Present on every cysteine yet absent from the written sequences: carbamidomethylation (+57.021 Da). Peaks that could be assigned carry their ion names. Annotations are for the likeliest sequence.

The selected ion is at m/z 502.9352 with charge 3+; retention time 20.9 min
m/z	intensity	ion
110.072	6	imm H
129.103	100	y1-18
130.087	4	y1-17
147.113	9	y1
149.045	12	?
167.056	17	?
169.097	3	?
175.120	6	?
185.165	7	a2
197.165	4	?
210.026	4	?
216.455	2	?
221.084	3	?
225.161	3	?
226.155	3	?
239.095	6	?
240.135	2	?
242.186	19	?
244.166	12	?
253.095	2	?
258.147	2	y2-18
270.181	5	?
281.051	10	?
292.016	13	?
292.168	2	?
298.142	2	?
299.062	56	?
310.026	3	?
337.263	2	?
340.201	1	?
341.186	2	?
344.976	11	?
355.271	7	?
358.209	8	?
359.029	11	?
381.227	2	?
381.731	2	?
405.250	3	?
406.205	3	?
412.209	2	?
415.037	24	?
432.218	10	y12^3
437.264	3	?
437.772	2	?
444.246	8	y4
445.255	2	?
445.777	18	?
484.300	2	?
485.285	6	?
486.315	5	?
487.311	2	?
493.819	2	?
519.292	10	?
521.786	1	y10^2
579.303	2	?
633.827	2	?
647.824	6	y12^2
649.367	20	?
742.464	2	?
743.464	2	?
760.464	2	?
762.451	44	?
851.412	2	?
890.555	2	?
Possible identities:
  LVHDGKEQGVPAEK (90%)
Elemental formula: C65H107N19O22 | Monoisotopic mass: 1505.7838 Da | Precursor mass error: -0.0 ppm | Matched intensity: 28% | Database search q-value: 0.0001 | Observed mass: 1505.784 Da | Stretches of unproven order: L1-V2, H3-D4, G5-V10, P11-E13

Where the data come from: The biological material was derived from Ectocarpus siliculosus. The peptides result from digestion with trypsin. Measured on Q Exactive HF-X (HCD).